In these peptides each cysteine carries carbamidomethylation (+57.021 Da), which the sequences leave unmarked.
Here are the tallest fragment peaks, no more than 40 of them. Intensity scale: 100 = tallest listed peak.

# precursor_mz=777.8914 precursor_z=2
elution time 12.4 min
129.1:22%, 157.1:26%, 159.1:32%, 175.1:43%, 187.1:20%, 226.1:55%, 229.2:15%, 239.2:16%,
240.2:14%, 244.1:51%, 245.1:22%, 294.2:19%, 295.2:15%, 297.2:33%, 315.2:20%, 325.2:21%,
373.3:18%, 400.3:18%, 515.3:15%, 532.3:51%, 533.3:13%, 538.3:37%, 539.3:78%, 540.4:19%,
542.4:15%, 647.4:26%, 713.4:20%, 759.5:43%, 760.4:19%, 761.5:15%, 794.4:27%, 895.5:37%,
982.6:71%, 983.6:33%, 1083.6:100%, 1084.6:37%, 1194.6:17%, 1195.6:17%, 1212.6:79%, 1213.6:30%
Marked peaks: y1 +R at 175.1; y4 +TQK at 532.3; y5 +D at 647.4; y6 +F at 794.4; y7 +T at 895.5; y8 +S at 982.6; y9 +T at 1083.6; y9 2+ at 542.4; y10 +E at 1212.6; b2 +VG at 157.1; b3 +S at 244.1; y4-NH3 at 515.3; y10-H2O at 1194.6; y10-NH3 at 1195.6; b3-H2O at 226.1; b4-H2O at 325.2; a2 at 129.1; a4 at 315.2; y4 iso1 at 533.3; y8 iso1 at 983.6; y9 iso1 at 1084.6; y10 iso1 at 1213.6
ID: VGSVETSTFDTQKR [99%]
Chemical formula: C65H107N19O25
Calculated mass: 1553.7686 Da
Error: -0.2 ppm
Cleavages seen: 10 of 13
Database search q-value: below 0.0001
Source protein: Intermembrane transport protein PqiB (pqiB, P43671)
Position in protein: 183-196
Organism: Escherichia coli
Precursor neutral mass: 1553.768 Da
Order not fixed by the main ion series: V1-G2, T11-K13

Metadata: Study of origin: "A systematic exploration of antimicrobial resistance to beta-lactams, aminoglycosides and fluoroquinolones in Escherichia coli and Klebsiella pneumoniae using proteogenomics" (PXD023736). Origin (species): Escherichia coli. Experimental condition: material: cell pellet; medium: Mueller-Hinton II broth; time: overnight culture. Proteolysis was carried out with trypsin. Spectra were recorded on Orbitrap Fusion Lumos using HCD fragmentation. The fragment scans are low resolution (about ±0.5 m/z).